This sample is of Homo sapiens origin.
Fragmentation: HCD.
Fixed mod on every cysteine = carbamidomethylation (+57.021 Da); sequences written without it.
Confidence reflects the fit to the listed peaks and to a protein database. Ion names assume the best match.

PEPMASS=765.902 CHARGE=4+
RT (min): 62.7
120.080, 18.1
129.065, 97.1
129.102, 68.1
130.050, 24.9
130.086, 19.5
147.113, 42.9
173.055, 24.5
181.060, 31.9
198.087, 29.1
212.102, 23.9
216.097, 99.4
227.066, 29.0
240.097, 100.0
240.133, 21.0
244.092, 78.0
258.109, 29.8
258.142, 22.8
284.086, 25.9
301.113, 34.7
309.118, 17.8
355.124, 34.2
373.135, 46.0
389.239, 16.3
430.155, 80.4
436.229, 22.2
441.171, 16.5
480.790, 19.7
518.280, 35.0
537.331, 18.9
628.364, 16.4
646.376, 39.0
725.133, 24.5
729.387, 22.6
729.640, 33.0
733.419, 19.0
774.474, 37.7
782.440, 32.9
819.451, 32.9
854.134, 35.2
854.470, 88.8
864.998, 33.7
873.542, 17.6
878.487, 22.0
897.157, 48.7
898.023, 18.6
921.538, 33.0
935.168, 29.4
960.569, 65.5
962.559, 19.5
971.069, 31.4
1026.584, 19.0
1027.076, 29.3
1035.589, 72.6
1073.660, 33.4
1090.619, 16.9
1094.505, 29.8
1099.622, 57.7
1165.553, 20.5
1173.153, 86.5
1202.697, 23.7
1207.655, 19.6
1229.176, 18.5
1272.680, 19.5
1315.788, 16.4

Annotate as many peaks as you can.
120.08  immonium F
129.07  GA internal
129.10  y1-H2O
130.05  b1
130.09  y1-NH3
147.11  y1
173.06  DG internal
198.09  SQ-H2O internal
216.10  SQ internal
240.10  b2-H2O
244.09  QD internal
258.11  b2
258.14  y2-H2O
301.11  QDG internal
355.12  b3-H2O
373.14  b3
389.24  y3
430.16  b4
480.79  y8++
518.28  y4
537.33  y9++
628.36  y5-H2O
646.38  y5
733.42  y18+++
774.47  y6
782.44  y19+++
854.13  y21+++
854.47  y21+++ isotope
865.00  y14++
873.54  y7
921.54  y15++
935.17  y24+++
960.57  y8
962.56  y16-NH3++
971.07  y16++
1026.58  y17-H2O++
1027.08  y17-NH3++
1035.59  y17++
1073.66  y9
1090.62  y18-H2O++
1099.62  y18++
1173.15  y19++
1202.70  y10
1315.79  y11

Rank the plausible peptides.
[+42.0106]-SQDGASQFQEVIRQELELSVKKELEK
Probability: 0.99